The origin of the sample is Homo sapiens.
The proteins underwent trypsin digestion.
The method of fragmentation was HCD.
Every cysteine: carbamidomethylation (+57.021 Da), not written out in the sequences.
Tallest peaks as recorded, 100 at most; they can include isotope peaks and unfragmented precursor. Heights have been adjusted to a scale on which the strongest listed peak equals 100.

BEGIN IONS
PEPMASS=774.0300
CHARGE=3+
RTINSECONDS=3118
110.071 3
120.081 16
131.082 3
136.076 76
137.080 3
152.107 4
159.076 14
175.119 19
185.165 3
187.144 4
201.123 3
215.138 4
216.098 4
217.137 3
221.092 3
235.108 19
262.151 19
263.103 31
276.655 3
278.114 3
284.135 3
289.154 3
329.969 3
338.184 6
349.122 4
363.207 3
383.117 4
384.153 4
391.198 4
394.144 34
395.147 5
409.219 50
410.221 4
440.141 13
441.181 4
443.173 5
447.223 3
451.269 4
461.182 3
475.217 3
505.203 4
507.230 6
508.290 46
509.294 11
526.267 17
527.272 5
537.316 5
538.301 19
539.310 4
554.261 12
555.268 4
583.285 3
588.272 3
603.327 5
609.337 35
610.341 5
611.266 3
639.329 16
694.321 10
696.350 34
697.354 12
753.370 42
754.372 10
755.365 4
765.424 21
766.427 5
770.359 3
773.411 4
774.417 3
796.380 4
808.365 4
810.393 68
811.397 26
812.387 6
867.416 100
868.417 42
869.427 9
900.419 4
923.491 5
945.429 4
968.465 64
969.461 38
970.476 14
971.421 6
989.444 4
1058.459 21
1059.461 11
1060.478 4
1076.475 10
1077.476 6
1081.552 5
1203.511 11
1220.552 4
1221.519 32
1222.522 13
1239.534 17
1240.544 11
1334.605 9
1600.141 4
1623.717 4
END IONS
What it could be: {"YGYGLGTGGYSYITGGGGMVFSR": "almost certain, 99%"}
Modified residues: none
Molecular formula: C105H150N26O32S
Calculated mass: 2319.0630 Da
Error: +2.2 ppm
From protein: Beta-1,3-glucosyltransferase (B3GLCT, Q6Y288)
Residues: 378-400
Protein's organism: Homo sapiens
Measured neutral mass: 2319.068 Da
Stretches of unproven order: Y1-G2, G6-Y10
Marked peaks: 175.119: y1, 262.151: y2, 409.219: y3, 508.290: y4, 639.329: y5, 696.350: y6, 753.370: y7, 810.393: y8, 867.416: y9, 968.465: y10, 1081.552: y11, 221.092: b2, 384.153: b3, 441.181: b4, 554.261: b5, 989.444: b10, 1076.475: b11, 1239.534: b12, 694.321: b7-H2O, 808.365: b9-H2O, 971.421: b10-H2O, 1058.459: b11-H2O, 1221.519: b12-H2O, 1334.605: b13-H2O, 526.267: a5, 131.082: internal GT-CO, 159.076: internal GT, 187.144: internal IT-CO, 215.138: internal IT, 216.098: internal GTG, 235.108: internal FS, 278.114: internal GYG, 391.198: internal GYGL, 120.081: imm F, 136.076: imm Y, 137.080: imm Y isotope, 410.221: y3 isotope, 509.294: y4 isotope, 527.272: a5 isotope, 555.268: b5 isotope, 697.354: y6 isotope, 754.372: y7 isotope, 811.397: y8 isotope, 868.417: y9 isotope, 869.427: y9 2nd isotope, 969.461: y10 isotope, 1059.461: b11-H2O isotope, 1077.476: b11 isotope, 1222.522: b12-H2O isotope, 1240.544: b12 isotope